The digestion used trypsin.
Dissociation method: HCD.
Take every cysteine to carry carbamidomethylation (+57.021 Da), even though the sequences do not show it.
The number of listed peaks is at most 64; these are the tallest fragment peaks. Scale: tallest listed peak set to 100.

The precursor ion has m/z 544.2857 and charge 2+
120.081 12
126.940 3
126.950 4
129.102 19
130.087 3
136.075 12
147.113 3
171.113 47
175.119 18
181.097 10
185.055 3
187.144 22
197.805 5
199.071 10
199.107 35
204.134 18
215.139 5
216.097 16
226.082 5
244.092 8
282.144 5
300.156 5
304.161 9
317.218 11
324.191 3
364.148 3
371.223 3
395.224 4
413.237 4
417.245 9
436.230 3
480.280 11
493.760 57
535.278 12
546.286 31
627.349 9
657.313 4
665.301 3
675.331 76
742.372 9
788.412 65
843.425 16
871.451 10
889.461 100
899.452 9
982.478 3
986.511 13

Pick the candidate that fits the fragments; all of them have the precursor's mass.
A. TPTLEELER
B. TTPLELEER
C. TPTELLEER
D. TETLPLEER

Option: A; peptide: TPTLEELER. b and y ions matched: 12 for A, 9 for B, 9 for C and 5 for D.

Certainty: high, 99%
Identified fragments:
889.46 → y7
675.33 → y5
788.41 → y6
493.76 → y8++
171.11 → a2
199.11 → b2
546.29 → y4
187.14 → int TL-CO
175.12 → y1
986.51 → y8
535.28 → parent-H2O++
871.45 → y7-H2O
181.10 → b2-H2O
304.16 → y2
417.25 → y3
215.14 → int TL
300.16 → b3
282.14 → b3-H2O
413.24 → b4
657.31 → y5-H2O
395.22 → b4-H2O
436.23 → y7-H2O++